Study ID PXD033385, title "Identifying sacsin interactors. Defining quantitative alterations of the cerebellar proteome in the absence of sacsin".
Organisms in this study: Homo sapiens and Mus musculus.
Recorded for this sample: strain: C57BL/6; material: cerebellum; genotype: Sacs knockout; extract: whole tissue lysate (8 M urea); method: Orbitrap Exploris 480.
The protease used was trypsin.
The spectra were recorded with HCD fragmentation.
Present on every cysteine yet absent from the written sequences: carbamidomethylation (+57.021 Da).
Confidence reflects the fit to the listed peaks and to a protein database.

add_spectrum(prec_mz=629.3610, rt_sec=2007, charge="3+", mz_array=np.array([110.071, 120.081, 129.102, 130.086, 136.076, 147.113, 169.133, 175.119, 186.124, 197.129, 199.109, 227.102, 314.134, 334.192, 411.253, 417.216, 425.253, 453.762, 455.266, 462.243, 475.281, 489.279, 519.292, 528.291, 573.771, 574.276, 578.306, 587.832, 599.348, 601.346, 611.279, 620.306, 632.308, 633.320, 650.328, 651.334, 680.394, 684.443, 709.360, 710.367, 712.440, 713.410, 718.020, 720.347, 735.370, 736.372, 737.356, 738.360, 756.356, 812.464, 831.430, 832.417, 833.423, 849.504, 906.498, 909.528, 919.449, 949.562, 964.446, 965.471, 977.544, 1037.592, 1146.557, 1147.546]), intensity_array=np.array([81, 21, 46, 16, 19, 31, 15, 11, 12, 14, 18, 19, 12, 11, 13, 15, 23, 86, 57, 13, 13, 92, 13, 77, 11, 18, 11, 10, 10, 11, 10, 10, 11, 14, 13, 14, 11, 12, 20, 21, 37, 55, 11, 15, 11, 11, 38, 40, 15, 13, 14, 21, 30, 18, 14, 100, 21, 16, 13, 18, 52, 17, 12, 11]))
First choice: TLRDLIHGAPVGKPAANR (confident, 99%)
Modifications: none
Error: -1.8 ppm
Bonds covered: 10 of 17
Matched peaks: 175.119 -> y1 +R; 528.291 -> y5; 713.410 -> y7 +GK; 812.464 -> y8 +V; 909.528 -> y9 +P; 455.266 -> y9++; 1037.592 -> y11 +GA; 519.292 -> y11++; 587.832 -> y12++ +H; 186.124 -> b3++ +TLR; 599.348 -> b5 +DL; 712.440 -> b6 +I; 849.504 -> b7 +H; 425.253 -> b7++; 906.498 -> b8 +G; 453.762 -> b8++; 977.544 -> b9 +A; 489.279 -> b9++; 197.129 -> b2-H2O; 684.443 -> a6; 949.562 -> a9; 110.071 -> imm. H